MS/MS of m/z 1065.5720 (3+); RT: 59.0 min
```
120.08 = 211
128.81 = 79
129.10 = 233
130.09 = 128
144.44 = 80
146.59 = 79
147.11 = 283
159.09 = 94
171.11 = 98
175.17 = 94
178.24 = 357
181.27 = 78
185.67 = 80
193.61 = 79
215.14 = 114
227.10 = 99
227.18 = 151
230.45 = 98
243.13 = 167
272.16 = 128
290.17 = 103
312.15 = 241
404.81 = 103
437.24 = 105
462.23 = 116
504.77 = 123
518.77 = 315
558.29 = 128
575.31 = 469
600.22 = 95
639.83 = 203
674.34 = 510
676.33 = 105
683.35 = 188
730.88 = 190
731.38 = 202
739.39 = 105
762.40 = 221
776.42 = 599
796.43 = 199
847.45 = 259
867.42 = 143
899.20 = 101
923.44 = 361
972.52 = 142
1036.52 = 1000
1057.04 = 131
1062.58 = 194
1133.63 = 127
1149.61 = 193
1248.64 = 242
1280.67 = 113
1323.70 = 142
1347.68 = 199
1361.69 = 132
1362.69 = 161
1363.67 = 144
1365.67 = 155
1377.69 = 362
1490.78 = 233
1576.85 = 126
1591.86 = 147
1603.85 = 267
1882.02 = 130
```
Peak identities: 1036.52 is b9, 776.42 is y6, 674.34 is b12-H2O 2+, 575.31 is b10 2+, 1377.69 is y12, 923.44 is b8, 518.77 is b9 2+, 147.11 is y1, 1603.85 is y14, 847.45 is y7, 1248.64 is y11, 129.10 is y1-H2O, 1490.78 is y13, 120.08 is Imm-F, 639.83 is b11 2+, 731.38 is b6-CH4SO, 796.43 is b14 2+, 1347.68 is b12-H2O, 1062.58 is y9, 1149.61 is b10, 730.88 is b13-H2O 2+, 683.35 is b12 2+, 243.13 is internal-IE, 1365.67 is b12, 227.18 is internal-II, 1591.86 is b14, 972.52 is b9-CH4SO, 272.16 is y2-H2O, 130.09 is y1-NH3, 1133.63 is y10, 462.23 is b8 2+, 215.14 is internal-IE-CO, 676.33 is b5-H2O, 437.24 is y3, 290.17 is y2, 227.10 is internal-PE, 171.11 is internal-GI
Suggested sequence: RLYNM[Oxidation]TAGIIESLLLIEDASKAPELFE[Methyl]K, toss-up, 45% / RLYNM[Oxidation]TAGIIESLLLLEDASKAPELFE[Methyl]K, toss-up, 45%
Leucine and isoleucine cannot be told apart here.

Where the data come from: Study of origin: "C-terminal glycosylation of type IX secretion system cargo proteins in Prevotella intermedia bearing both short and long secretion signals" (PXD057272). Taxonomy: Prevotella intermedia ATCC 25611 = DSM 20706. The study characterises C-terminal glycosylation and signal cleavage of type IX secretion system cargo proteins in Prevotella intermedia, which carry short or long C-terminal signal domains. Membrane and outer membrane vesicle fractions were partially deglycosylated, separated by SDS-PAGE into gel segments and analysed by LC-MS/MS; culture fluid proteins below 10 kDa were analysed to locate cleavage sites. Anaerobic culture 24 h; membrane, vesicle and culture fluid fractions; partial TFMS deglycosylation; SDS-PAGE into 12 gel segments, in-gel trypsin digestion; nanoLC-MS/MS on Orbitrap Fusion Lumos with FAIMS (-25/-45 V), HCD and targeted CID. Conditions of this sample: strain: ATCC 25611; medium: brain-heart infusion and tryptic soy broth with hemin, vitamin K and cysteine; time: 24 h growth. The proteins had been digested by trypsin. Which instrument? Orbitrap Fusion Lumos.